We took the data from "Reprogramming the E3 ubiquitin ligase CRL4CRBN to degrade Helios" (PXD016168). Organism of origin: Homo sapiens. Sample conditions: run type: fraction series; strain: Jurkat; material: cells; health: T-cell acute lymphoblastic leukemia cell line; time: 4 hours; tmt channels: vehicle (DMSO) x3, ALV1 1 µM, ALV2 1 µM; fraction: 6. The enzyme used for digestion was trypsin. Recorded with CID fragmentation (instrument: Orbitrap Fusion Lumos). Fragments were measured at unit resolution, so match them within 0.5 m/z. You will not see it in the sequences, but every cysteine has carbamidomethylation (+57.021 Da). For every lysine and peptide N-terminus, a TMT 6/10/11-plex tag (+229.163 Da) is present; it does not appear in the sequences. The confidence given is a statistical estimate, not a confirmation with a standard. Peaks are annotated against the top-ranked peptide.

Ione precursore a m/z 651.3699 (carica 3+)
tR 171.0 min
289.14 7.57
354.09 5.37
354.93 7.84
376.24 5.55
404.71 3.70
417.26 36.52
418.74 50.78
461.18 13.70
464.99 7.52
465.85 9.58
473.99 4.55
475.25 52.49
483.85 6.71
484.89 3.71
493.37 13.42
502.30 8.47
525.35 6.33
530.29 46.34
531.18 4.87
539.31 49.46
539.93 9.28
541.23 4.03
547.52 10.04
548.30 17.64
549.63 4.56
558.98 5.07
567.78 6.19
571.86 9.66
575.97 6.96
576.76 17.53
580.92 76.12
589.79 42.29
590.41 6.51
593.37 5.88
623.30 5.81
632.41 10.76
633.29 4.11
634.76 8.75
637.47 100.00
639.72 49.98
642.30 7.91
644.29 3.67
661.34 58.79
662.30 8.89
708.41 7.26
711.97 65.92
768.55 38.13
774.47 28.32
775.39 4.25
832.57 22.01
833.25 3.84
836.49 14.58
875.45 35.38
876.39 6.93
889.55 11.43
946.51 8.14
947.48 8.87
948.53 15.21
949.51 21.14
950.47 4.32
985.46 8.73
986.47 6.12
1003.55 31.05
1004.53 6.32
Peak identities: 289.14 y2; 417.26 y3; 418.74 b5++; 475.25 b6++; 493.37 y8-H2O++; 502.30 y8++; 530.29 y4; 531.18 y4 M+1; 539.31 b7++; 558.98 y9++; 580.92 b8-H2O++; 589.79 b8++; 593.37 b3; 637.47 b9-H2O++; 644.29 y5-NH3; 661.34 y5; 662.30 y5 M+1; 708.41 b4; 711.97 b10++; 768.55 b11++; 774.47 y6; 775.39 y6 M+1; 832.57 b12++; 836.49 b5; 875.45 y7; 876.39 y7 M+1; 889.55 b13++; 949.51 b6; 950.47 b6 M+1; 1003.55 y8; 1004.53 y8 M+1
What it could be:
#1 HLLDQIQTLMLQNR, 99%
Chemical formula: C82[13C]4H147N24[15N]O24S
Calculated monoisotopic mass: 1951.0876 Da
Mass error: +0.1 ppm
Matched intensity: 74%
Cleavages seen: 11 of 13
Protein: Girdin (CCDC88A, Q3V6T2)
Residues: 1326-1339
Protein's organism: Homo sapiens
Neutral mass: 1951.088 Da
Order taken from the database: H1-L3